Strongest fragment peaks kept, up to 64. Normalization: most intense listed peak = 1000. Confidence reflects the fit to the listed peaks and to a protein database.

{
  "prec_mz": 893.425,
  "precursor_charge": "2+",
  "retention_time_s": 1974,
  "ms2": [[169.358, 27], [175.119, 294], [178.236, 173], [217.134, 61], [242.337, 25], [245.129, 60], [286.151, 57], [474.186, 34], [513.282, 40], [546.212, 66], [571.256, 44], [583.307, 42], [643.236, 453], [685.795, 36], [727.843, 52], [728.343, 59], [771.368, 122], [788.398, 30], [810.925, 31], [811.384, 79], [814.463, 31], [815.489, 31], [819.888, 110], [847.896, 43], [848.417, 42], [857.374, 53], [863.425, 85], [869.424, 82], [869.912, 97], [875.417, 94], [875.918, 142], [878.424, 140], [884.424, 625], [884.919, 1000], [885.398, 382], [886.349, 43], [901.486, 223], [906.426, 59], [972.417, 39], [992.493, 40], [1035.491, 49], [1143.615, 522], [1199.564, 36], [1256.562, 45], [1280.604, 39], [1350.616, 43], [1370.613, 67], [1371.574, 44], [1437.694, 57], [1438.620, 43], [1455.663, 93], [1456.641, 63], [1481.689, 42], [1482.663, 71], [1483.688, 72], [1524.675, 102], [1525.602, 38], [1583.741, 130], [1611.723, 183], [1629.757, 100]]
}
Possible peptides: {"FPSSSDLESVQGNIQR plus a sodium ion in place of a proton (+21.982 Da), site not determined": 0.90}
Peak annotations:
y(1)	175.12
a(2)	217.13
b(2)	245.13
y(2)-NH3	286.15
y(4)-NH3	513.28
b(6)	643.24
y(13) 2+	727.84
y(13) 2+ isotope	728.34
y(14) 2+	771.37
y(15)-NH3 2+	811.38
y(7)	814.46
y(15) 2+	819.89
parent-H2O 2+	884.42
parent-NH3 2+	884.92
y(8)	901.49
y(10)	1143.62
b(12)	1256.56
y(11)	1280.60
y(12)-NH3	1350.62
b(14)	1483.69
y(14)-NH3	1524.68
a(15)	1583.74
b(15)	1611.72

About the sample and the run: Organism(s): Pyropia haitanensis. The sample: material: thalli; treatment: hydrated (control). Proteolysis was carried out with trypsin. Instrument: Orbitrap Fusion Lumos, HCD.